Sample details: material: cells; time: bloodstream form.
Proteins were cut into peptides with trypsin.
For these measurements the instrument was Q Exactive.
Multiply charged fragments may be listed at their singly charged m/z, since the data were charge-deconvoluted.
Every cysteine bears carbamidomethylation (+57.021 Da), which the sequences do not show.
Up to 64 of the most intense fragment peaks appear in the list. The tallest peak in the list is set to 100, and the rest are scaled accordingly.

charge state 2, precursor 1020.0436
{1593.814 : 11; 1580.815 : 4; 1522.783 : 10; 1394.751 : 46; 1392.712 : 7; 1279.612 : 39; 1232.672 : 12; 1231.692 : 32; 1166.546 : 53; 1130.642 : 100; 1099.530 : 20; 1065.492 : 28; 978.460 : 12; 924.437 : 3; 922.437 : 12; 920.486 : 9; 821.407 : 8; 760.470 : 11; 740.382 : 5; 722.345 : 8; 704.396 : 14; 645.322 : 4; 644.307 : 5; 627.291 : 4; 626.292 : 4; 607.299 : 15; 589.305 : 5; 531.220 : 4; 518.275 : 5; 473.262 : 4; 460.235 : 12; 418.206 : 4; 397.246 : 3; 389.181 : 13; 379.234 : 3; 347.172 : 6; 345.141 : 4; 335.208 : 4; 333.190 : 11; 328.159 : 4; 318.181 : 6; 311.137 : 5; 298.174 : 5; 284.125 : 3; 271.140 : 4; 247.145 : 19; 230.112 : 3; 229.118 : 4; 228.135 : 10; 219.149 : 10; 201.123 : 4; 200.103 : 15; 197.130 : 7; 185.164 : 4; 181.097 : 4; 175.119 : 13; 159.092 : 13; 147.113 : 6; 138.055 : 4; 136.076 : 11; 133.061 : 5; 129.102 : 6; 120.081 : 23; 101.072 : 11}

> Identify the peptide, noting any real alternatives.
1. VFAQAQYTPLCPVYLLR - very high, 99%

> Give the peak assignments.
{"175.119": "y1 +R", "760.470": "y6", "1130.642": "y9 +PLC", "1231.692": "y10 +T", "1394.751": "y11 +Y", "247.145": "b2 +VF", "318.181": "b3 +A", "1279.612": "b11", "219.149": "a2", "197.130": "PV internal", "200.103": "AQ internal", "271.140": "AQA internal", "328.159": "QAQ internal", "347.172": "FAQ internal", "418.206": "FAQA internal", "101.072": "immonium Q", "120.081": "immonium F", "136.076": "immonium Y"}

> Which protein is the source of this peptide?
Uncharacterized protein (Tb11.01.6610, Q381T8), residues 723 to 739.